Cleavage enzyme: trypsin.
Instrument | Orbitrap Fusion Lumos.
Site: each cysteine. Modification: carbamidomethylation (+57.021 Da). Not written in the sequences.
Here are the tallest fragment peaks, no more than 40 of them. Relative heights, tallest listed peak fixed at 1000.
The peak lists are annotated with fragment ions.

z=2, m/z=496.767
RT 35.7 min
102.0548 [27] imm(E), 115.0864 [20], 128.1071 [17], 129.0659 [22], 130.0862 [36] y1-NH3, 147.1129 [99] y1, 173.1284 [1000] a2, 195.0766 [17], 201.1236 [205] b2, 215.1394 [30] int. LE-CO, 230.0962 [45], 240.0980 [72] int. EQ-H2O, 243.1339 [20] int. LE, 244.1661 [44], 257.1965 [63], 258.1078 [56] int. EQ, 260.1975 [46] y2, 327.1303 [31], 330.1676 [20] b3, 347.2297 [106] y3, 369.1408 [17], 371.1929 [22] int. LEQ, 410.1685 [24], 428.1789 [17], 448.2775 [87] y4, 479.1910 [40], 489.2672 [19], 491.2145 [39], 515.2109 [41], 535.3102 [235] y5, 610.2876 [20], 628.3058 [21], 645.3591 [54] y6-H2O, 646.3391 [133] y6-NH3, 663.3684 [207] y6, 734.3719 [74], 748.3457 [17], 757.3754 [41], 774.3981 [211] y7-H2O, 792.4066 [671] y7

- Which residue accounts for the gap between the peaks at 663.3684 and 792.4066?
  The residue matching the gap of 129.0382 is glutamate (E), residue mass 129.0426.

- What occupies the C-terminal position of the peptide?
  Lysine (K)

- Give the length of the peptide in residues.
  9 residues long.

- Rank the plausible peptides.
  1) SLEQSTSIK (confidence 99%)

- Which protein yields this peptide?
  Uncharacterized protein (g.18179, A0A1B6FYU9, Cuerna arida), residues 236 to 244.

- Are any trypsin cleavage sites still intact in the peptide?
  No missed cleavages.

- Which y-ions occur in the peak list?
  y1, y2, y3, y4, y5, y6 and y7.